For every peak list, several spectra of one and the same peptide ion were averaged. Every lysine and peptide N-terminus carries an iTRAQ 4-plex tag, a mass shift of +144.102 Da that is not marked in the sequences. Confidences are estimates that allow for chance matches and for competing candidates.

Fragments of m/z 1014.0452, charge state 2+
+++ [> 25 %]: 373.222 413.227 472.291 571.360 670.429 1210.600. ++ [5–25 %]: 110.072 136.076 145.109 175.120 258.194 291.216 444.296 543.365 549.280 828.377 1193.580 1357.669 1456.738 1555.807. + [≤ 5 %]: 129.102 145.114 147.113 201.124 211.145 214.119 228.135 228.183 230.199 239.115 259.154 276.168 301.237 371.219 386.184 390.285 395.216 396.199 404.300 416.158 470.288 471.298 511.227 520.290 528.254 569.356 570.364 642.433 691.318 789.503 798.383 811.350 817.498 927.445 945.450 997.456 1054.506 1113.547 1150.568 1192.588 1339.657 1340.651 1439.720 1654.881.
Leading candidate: LDVVVFPVSVHYDHTR
How sure: 99%
Next best: none
Mods: only the fixed ones
Elemental formula: C91[13C]3H143N24[15N]O25
Share of listed intensity explained: 89%
Backbone bonds with an ion: 14 of 15
Source protein: Triosephosphate isomerase (TPI, Q7KQM0)
Residues: 37-52
Order not fixed by the main ion series: V8-S9
Peak annotations: b3 472.291; b2 373.222; b4 571.360; y3 413.227; y10 1210.600; b5 670.429; y11 1357.669; y12 1456.738; whole tag 145.109; a3 444.296; a4 543.365; y1 175.120; b1 258.194; imm(H) 110.072; y13 1555.807; y10-NH3 1193.580; imm(Y) 136.076; y6 828.377; y8-NH3 997.456; y11-NH3 1340.651; a1 230.199; y10-H2O 1192.588; y5 691.318; y4 528.254; int HT 239.115; y7 927.445; b6 817.498; y9 1113.547; int HYD 416.158; y6-NH3 811.350; int PVSVH 520.290; y11-H2O 1339.657; y3-NH3 396.199; a5 642.433; y2 276.168; y4-NH3 511.227; y3-H2O 395.216; a6 789.503; y12-NH3 1439.720; y14 1654.881

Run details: The sample derives from Plasmodium falciparum. Note that fragmentation was by HCD.